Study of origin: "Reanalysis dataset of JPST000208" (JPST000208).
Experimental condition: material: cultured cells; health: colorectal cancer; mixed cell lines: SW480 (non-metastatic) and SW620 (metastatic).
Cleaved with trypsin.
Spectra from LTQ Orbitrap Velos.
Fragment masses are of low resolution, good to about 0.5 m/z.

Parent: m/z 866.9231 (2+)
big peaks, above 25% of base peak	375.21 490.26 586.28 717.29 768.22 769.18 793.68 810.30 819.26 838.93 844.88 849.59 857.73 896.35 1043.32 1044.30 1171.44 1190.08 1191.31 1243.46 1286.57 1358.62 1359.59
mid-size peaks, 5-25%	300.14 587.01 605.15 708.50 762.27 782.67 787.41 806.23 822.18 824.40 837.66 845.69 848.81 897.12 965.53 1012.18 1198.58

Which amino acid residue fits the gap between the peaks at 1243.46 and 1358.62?
The residue matching the gap of 115.16 is aspartate (D), residue mass 115.03.

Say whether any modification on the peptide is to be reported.
None.

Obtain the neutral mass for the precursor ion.
1731.832 Da, from (m/z − 1.00728) × 2.

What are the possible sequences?
  IWFDKFKYDDAER (99%)

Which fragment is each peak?
1171.44 y9
896.35 y7
375.21 y3
717.29 y11++
768.22 y6
1043.32 y8
490.26 y4
1358.62 b10
1243.46 b9
1044.30 y8 iso1
810.30 y12++
586.28 y9++
1286.57 y10
857.73 precursor-H2O++
769.18 y6 iso1
1359.59 b10 iso1
965.53 b7
708.50 y11-H2O++
605.15 y5
300.14 b2

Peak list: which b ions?
b2, b7, b9 and b10.

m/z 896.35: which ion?
The peak at m/z 896.35 is y7: the last 7 residues (KYDDAER), charge 1+.

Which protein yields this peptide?
Elongation factor 1-delta (EEF1D, P29692), residues 11 to 23.

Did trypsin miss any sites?
Count: 2. Location: after K5 and K7.